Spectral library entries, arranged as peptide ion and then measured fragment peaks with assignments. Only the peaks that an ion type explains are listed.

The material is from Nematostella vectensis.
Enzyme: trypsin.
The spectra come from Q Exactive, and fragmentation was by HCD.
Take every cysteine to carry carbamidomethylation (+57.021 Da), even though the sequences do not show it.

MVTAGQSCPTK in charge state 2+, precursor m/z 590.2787
84.045:4[Imm-Q-NH3] 84.081:4[Imm-K-NH3] 104.053:26[Imm-M] 129.103:9[y1-H2O] 145.097:15[TA-CO internal] 147.113:5[y1] 173.092:13[TA internal] 199.108:5[PT internal]
201.123:4[VT internal] 203.121:100[a2] 231.116:34[b2] 314.155:7[b3-H2O] 327.202:2[y3-H2O] 332.164:11[b3] 345.213:18[y3] 385.191:4[b4-H2O]
475.225:2[y9++] 505.245:4[y4] 515.752:2[y10-H2O++] 581.278:6[parent-H2O++] 592.277:11[y5] 720.332:3[y6] 760.339:4[y7-NH3] 777.356:34[y7]
848.396:19[y8] 949.439:47[y9] 1048.519:2[y10]
Confidence in the match: 0.99

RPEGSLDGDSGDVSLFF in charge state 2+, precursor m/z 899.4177
166.086:20[y1] 173.129:17[SL-CO internal] 201.123:24[SL internal] 233.165:16[LF-CO internal] 254.162:18[b2] 260.086:15[GDS internal] 261.160:17[LF internal] 313.153:100[y2]
584.747:19[b12-H2O++] 593.753:56[b12++] 640.342:17[b6] 677.797:64[b14-H2O++] 686.802:39[b14++] 734.833:15[b15-NH3++] 755.369:38[b7] 927.417:44[b9]
1186.497:69[b12] 1285.562:20[b13] 1354.589:44[b14-H2O] 1372.598:26[b14] 1457.687:20[a15] 1485.690:28[b15] 1486.687:30[b15 iso1]
Confidence in the match: 0.99

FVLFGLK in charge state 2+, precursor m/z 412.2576
72.081:28[Imm-V] 84.081:4[Imm-K-NH3] 86.097:37[Imm-L/I] 120.081:100[Imm-F] 129.102:6[y1-H2O] 130.086:3[y1-NH3] 147.113:9[y1] 219.149:46[a2]
233.165:2[LF-CO internal] 247.144:12[b2] 260.196:3[y2] 261.160:3[LF internal] 317.218:11[y3] 318.182:12[LFG internal] 464.286:11[y4] 577.371:24[y5]
676.438:5[y6]
Confidence in the match: 0.99